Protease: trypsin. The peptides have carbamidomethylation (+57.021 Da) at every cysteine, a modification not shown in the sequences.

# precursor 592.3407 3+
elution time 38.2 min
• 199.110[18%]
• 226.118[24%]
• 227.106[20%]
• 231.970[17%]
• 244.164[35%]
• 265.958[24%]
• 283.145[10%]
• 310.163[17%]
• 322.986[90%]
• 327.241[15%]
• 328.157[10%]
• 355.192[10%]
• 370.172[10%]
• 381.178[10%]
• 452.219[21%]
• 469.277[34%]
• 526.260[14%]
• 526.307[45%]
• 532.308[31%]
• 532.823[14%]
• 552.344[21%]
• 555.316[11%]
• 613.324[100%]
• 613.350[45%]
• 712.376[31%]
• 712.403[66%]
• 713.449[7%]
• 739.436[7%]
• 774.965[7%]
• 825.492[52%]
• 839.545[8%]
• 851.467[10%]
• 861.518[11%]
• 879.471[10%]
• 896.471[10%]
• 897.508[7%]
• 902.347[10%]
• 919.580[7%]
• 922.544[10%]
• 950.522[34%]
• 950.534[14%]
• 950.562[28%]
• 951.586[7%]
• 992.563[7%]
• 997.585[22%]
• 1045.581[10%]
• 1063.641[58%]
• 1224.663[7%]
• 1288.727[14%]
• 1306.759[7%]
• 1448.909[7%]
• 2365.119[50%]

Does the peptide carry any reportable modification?
No, there is none to report.

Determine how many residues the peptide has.
Its length is 17 residues.

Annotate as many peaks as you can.
244.164 is y2 +PK | 469.277 is y4 +PQ | 526.307 is y5 +G | 613.324 is y6 +S | 712.403 is y7 +V | 825.492 is y8 +I | 997.585 is y10 +TA | 327.241 is b3 +VKV | 552.344 is b5 +PQ | 950.534 is b9 | 532.308 is b10++ +I | 1306.759 is b13 +VSG | 355.192 is y3-NH3 | 1288.727 is b13-H2O | 922.544 is a9 | 370.172 is int. SGPQ | 452.219 is int. PQPE

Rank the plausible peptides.
  VKVPQPETAIVSGPQPK [near certain, 99%]

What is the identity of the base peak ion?
It is y6 at m/z 613.324: the last 6 residues (SGPQPK), charge 1+.

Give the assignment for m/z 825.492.
What appears at m/z 825.492 is y8, namely the last 8 residues (IVSGPQPK), charge 1+.